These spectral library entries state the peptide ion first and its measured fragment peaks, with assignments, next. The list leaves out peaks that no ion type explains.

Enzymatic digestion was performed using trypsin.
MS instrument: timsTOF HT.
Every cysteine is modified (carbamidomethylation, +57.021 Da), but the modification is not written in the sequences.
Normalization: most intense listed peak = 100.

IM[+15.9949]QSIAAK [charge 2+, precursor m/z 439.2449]
261.130[4] = b2
276.104[3] = internal M[+15.9949]Q
289.186[9] = y3
325.188[2] = b3-CH4SO
329.179[3] = internal QSI
345.126[2] = internal M[+15.9949]QS-H2O
363.132[3] = internal M[+15.9949]QS
389.184[5] = b3
400.221[3] = internal QSIA
402.276[6] = y4
407.246[31] = precursor-CH4SO++
458.203[3] = b4-H2O
476.218[6] = b4
489.304[30] = y5
571.295[4] = b5-H2O
589.298[4] = b5
596.341[8] = b6-CH4SO
599.350[9] = y6-H2O
600.337[35] = y6-NH3
617.362[82] = y6
667.376[11] = b7-CH4SO
700.399[43] = y7-CH4SO
746.385[5] = y7-H2O
747.371[4] = y7-NH3
764.400[100] = y7
877.481[29] = precursor
Match probability: 99%